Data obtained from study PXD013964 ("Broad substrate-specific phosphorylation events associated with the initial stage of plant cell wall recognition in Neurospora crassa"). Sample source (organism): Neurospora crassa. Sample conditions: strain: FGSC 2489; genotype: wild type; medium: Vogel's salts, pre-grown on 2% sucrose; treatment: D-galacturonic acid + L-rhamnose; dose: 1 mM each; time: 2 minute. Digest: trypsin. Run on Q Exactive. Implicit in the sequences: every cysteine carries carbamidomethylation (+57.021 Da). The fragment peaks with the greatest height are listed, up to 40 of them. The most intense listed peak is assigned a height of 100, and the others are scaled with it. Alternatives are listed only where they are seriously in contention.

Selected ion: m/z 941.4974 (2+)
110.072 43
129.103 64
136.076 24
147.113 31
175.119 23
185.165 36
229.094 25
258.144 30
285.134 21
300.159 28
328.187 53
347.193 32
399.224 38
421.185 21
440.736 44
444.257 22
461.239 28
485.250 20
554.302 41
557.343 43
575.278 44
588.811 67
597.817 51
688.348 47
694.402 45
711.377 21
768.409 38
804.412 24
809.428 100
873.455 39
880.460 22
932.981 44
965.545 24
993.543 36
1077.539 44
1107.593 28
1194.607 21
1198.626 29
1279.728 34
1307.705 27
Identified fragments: 110.072 -> imm(H) | 129.103 -> y1-H2O | 147.113 -> y1 | 229.094 -> internal NN | 258.144 -> y2-H2O | 347.193 -> y3 | 440.736 -> b8++ | 444.257 -> b4 | 461.239 -> y4 | 554.302 -> b10++ | 557.343 -> b5 | 575.278 -> y5 | 588.811 -> b11-H2O++ | 597.817 -> b11++ | 694.402 -> b6 | 711.377 -> b13++ | 768.409 -> b14++ | 804.412 -> y15-NH3++ | 809.428 -> b7 | 880.460 -> b8 | 932.981 -> p-NH3++ | 993.543 -> b9 | 1107.593 -> b10 | 1194.607 -> b11 | 1307.705 -> b12
Likeliest peptide: RTSVLHDALNSINNAEK
Assignment confidence: 99%
PTMs: none
Chemical formula: C78H132N26O28
Theoretical neutral mass: 1880.9704 Da
Backbone bonds with an ion: 12 of 16
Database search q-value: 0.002
Protein: Small ribosomal subunit protein uS8 (crp-27, Q7RV75)
Position in protein: 3-19
Taxon: Neurospora crassa
Neutral mass: 1880.980 Da
Termini: one end was not made by the enzyme
Residues whose order the peaks leave open: R1-V4, A15-E16